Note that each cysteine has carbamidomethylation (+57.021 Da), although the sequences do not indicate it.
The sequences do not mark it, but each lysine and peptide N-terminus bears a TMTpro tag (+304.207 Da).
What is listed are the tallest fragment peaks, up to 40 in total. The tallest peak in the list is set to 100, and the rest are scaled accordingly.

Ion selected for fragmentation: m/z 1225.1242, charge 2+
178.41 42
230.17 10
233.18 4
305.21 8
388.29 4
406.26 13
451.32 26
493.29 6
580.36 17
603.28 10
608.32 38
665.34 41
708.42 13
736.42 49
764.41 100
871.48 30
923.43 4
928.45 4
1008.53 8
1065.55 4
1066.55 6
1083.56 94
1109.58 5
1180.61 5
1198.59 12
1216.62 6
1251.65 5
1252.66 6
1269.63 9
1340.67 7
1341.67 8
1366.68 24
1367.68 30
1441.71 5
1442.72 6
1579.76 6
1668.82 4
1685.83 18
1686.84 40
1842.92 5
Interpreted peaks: y1 451.32, y2 580.36, y3 708.42, y4 871.48, y6 1083.56, y7 1198.59, y8 1269.63, y9 1340.67, y10 1441.71, y12 1685.83, b1 406.26, b2 493.29, b3 608.32, b4 665.34, b5 764.41, b7 1008.53, b8 1109.58, b9 1180.61, b10 1251.65, b11 1366.68, y6-H2O 1065.55, a5 736.42, prec-NH3++ 1216.62, internal PFTAAD 603.28, cleaved tag 305.21, y6-H2O isotope 1066.55, b10 isotope 1252.66, y9 isotope 1341.67, b11 isotope 1367.68, y10 isotope 1442.72
Best match: TSDGVPFTAADPDYQEK (0.99)
Modified residues: only the fixed ones
Elemental formula: C96[13C]14H167N21[15N]4O37
Theoretical neutral mass: 2448.2306 Da
Intensity explained: 83%
Observed mass: 2448.234 Da
Residues the ladder does not order: P6-F7, P12-D13

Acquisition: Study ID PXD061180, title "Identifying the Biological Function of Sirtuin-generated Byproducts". The analysed material came from Homo sapiens. Sample conditions: strain: HCT116; material: cell lysate; extract: soluble fraction after 48-58 °C heat gradient; multiplexed treatments: water control, O-acetyl-ADP-ribose, ADP-ribose, nicotinamide, NAD, AMP (1 mM each). The proteins had been digested by trypsin. The peptide ions were fragmented by HCD; the mass spectrometer was Orbitrap Fusion Lumos.